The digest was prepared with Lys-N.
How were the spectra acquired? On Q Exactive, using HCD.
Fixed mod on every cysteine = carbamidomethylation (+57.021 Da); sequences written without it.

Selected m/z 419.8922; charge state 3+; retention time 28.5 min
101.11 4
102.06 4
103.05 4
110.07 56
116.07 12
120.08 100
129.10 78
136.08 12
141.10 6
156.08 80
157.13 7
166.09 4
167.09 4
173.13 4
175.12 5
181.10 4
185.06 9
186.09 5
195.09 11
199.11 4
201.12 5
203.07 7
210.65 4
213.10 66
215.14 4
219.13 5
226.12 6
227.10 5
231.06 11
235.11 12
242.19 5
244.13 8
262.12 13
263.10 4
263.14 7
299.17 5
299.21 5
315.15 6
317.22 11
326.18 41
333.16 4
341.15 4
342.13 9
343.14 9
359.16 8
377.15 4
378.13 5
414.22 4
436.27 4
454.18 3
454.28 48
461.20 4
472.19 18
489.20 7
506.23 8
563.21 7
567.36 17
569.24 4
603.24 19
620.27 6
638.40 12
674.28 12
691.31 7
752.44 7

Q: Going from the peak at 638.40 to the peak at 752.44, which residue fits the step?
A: The interval measures 114.04 and matches asparagine (N), residue mass 114.04.

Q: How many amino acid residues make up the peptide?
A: 11 residues.

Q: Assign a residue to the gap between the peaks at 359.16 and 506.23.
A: Gap of 147.07 observed, consistent with residue mass 147.07 for phenylalanine (F).

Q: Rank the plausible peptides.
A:
1) KDDFNAIKLGH: confident

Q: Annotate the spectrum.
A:
| m/z | ion |
|---|---|
| 156.08 | y(1) |
| 213.10 | y(2) |
| 326.18 | y(3) |
| 454.28 | y(4) |
| 567.36 | y(5) |
| 638.40 | y(6) |
| 752.44 | y(7) |
| 244.13 | b(2) |
| 359.16 | b(3) |
| 506.23 | b(4) |
| 620.27 | b(5) |
| 691.31 | b(6) |
| 195.09 | y(2)-H2O |
| 436.27 | y(4)-H2O |
| 219.13 | y(4)-NH3^2 |
| 226.12 | b(2)-H2O |
| 227.10 | b(2)-NH3 |
| 341.15 | b(3)-H2O |
| 342.13 | b(3)-NH3 |
| 489.20 | b(4)-NH3 |
| 603.24 | b(5)-NH3 |
| 674.28 | b(6)-NH3 |
| 101.11 | a(1) |
| 414.22 | p-NH3^3 |
| 186.09 | int(NA) |
| 203.07 | int(DD-CO) |
| 231.06 | int(DD) |
| 235.11 | int(DF-CO) |
| 242.19 | int(IK) |
| 262.12 | int(FN) |
| 263.10 | int(DF) |
| 299.17 | int(NAI) |
| 299.21 | int(KLG) |
| 333.16 | int(FNA) |
| 377.15 | int(DFN) |
| 378.13 | int(DDF) |
| 110.07 | imm(H) |
| 120.08 | imm(F) |

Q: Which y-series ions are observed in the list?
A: y1, y2, y3, y4, y5, y6 and y7.